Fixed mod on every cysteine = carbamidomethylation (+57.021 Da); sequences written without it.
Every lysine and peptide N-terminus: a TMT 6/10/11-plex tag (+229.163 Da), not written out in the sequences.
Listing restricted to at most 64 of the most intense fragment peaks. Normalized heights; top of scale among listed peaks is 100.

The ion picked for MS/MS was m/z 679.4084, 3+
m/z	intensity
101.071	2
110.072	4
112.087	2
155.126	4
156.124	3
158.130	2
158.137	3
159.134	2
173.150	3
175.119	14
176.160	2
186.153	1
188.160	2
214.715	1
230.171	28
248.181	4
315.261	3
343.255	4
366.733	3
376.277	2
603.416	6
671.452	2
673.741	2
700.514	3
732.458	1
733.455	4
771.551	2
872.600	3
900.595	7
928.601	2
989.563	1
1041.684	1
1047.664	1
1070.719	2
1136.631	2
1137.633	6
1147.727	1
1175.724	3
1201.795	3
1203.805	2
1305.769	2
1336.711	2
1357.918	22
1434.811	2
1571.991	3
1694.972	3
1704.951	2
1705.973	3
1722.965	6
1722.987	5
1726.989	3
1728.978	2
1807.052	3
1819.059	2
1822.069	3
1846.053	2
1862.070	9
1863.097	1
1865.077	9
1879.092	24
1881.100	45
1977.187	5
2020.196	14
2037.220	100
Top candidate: LKAEFQEEAKR
Probability: 90%
PTMs: only the fixed ones; Molecular formula: C83[13C]12H157N20[15N]3O25; Theoretical neutral mass: 2035.2035 Da; Precursor error: -0.0 ppm; Matched intensity: 21%; Bonds covered: 9 of 10; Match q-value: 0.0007; Protein match: Desmoplakin (DSP, P15924); Protein's organism: Homo sapiens; Observed mass: 2035.203 Da; Order not shown by the fragments: A9-K10
Assigned peaks:
  230.171 tag ion
  175.119 y1
  900.595 b4
  603.416 y3
  343.255 b1
  1175.724 b6
  366.733 y4²⁺
  700.514 b2
  872.600 a4
  315.261 a1
  112.087 imm(R-NH3)
  1336.711 y9
  101.071 imm(Q)
  771.551 b3
  1136.631 y7
  673.741 precursor-NH3³⁺
  989.563 y6
  1047.664 b5
  732.458 y4
  1147.727 a6

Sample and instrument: Sample source (organism): Homo sapiens. Recorded for this sample: strain: iPSC line with NKX2-1 GFP and SFTPC tdTomato reporters; material: iPSC-derived alveolar epithelial type 2 cells; genotype: doxycycline-inducible KRAS G12D in AAVS1; extract: whole proteome; tmt mix: doxycycline vs vehicle. Peptides were generated by digestion with trypsin. Note that the instrument was Q Exactive HF-X. Fragment m/z values are singly charged equivalents where a charge could be assigned, and as recorded otherwise.